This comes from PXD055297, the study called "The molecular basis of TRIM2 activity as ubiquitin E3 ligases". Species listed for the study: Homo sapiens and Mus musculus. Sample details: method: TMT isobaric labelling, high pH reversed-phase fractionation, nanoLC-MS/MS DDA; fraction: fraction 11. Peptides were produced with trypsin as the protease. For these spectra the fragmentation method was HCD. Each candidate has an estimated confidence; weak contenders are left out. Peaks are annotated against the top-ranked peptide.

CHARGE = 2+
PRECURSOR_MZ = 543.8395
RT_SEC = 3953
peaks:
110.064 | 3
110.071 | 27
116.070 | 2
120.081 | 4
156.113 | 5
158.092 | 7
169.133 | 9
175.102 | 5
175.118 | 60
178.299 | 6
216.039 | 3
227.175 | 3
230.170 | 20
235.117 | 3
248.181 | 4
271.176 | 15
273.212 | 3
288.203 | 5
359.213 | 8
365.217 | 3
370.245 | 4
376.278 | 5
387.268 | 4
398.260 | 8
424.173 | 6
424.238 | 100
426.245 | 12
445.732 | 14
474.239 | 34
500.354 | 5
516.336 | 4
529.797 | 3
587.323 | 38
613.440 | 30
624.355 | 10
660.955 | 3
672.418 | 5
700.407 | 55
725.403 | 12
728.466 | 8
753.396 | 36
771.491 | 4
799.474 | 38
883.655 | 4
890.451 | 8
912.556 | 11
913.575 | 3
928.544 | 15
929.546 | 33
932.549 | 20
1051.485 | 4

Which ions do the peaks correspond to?
175.118 -> y1; 700.407 -> b4; 587.323 -> b3; 799.474 -> b5; 474.239 -> b2; 613.440 -> y5; 230.170 -> cleaved tag; 271.176 -> y2-17; 912.556 -> b6; 359.213 -> b1; 728.466 -> y6; 158.092 -> y1-17; 288.203 -> y2; 500.354 -> y4; 387.268 -> y3; 370.245 -> y3-17; 227.175 -> internal-LL

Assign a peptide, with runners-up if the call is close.
(+229.16)-EDLLVLR (almost certain, 99%)

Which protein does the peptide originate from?
Cohesin subunit SA-1 (STAG1, Q8WVM7, Homo sapiens), residues 760 to 766 (other genes whose proteins hold it: 1).

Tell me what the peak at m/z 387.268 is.
The peak at m/z 387.268 is the ion y3, which here means the last 3 residues (VLR), charge 1+.